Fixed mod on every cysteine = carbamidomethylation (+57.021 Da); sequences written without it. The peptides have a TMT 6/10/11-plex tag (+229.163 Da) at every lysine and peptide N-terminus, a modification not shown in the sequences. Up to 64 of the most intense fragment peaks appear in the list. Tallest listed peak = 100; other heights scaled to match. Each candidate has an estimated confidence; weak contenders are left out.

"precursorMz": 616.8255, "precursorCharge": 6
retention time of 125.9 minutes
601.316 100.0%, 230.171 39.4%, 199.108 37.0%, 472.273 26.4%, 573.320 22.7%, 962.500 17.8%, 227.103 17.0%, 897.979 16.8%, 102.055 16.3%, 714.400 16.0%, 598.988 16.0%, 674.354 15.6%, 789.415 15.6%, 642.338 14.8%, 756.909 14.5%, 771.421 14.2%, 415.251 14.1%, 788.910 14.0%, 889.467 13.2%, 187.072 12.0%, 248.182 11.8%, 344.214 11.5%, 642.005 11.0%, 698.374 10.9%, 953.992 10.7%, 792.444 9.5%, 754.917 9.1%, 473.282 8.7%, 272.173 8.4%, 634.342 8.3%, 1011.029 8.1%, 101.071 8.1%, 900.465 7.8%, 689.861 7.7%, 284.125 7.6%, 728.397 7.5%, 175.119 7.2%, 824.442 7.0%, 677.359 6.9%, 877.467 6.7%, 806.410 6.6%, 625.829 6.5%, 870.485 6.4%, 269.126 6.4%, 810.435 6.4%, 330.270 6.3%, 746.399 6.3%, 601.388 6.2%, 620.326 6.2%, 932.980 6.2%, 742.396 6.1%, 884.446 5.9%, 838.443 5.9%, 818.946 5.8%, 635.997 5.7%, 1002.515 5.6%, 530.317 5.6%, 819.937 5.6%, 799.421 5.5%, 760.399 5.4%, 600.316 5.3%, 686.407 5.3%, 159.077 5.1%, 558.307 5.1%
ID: NAGEIGEM[+15.9949]KDGVPEGTQLQAHRNPTYRPR
Probability correct: 0.99
Modified residues: oxidation on M8
Chemical formula: C151[13C]8H257N47[15N]2O50S
Calculated mass: 3694.9004 Da
Share of listed intensity explained: 81%
Observed mass: 3694.909 Da
Marked peaks:
ion	m/z
Imm-Q	101.071
Imm-E	102.055
int GT	159.077
y1	175.119
int GE	187.072
int PT	199.108
int PE	227.103
cleaved tag	230.171
y2	272.173
int PEG	284.125
b1	344.214
b2	415.251
b3	472.273
int KDG	530.317
a4	573.320
y15+++	598.988
b4	601.316
int M[+15.9949]KD	620.326
y10-NH3++	625.829
y10++	634.342
y16+++	642.005
y16+++ isotope	642.338
y17+++	674.354
a5	686.407
y11-NH3++	689.861
y11++	698.374
b5	714.400
y12-NH3++	746.399
y12++	754.917
b10++	760.399
b6	771.421
b11++	788.910
b11++ isotope	789.415
y13-NH3++	810.435
y13++	818.946
b12++	838.443
y15-NH3++	889.467
y15++	897.979
b7	900.465
y16-NH3++	953.992
y16++	962.500
y17-NH3++	1002.515
y17++	1011.029

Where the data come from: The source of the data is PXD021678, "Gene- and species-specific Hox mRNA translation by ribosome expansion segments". The sample was prepared from Mus musculus. Sample details: strain: C3H/10T1/2; material: cell lysate; extract: 4xS1m aptamer RNA pulldown, RNase A eluate. For digestion, trypsin was used. Measured on LTQ Orbitrap Elite (HCD).